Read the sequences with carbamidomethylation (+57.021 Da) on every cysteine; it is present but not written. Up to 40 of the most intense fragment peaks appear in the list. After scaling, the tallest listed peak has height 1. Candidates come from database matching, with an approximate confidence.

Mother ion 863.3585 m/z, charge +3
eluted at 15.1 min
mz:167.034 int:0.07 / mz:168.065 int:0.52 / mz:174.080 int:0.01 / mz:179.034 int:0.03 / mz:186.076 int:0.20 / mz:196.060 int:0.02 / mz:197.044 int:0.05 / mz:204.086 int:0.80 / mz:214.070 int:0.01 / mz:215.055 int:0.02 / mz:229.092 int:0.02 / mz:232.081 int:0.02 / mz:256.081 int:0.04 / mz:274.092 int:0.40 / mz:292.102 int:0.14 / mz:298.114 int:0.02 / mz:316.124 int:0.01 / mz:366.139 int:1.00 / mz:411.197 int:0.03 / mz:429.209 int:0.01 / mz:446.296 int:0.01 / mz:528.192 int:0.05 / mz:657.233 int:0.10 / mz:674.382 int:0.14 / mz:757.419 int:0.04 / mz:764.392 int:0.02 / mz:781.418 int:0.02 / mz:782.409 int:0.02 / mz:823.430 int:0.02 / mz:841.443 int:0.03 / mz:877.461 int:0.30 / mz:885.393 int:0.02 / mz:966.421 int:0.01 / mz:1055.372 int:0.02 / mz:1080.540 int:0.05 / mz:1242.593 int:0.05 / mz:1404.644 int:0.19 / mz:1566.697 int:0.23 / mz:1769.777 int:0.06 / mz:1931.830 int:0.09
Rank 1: GGN(HexNAc4Hex5NeuAc1)LSVK (90%)
Modifications: an N-glycan of composition HexNAc4Hex5NeuAc1 on N3
Formula: C101H170N14O63
Mass error: +0.3 ppm
Backbone bonds with an ion: 2 of 6
Observed mass: 2587.054 Da
Order taken from the database: G1-N3, L4-S5, V6-K7
What each peak is:
168.065,oxonium HexNAc-2H2O
186.076,oxonium HexNAc-H2O
204.086,oxonium HexNAc
229.092,b3
274.092,oxonium NeuAc-H2O
292.102,oxonium NeuAc
366.139,oxonium HexHexNAc
411.197,b5-H2O
429.209,b5
446.296,y4
528.192,oxonium Hex2HexNAc
657.233,oxonium HexHexNAcNeuAc
674.382,Y0
877.461,Y1
1080.540,Y2
1242.593,Y3
1404.644,Y4
1566.697,Y5

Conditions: The protein sample was treated with trypsin for digestion. Fragmentation was done with HCD.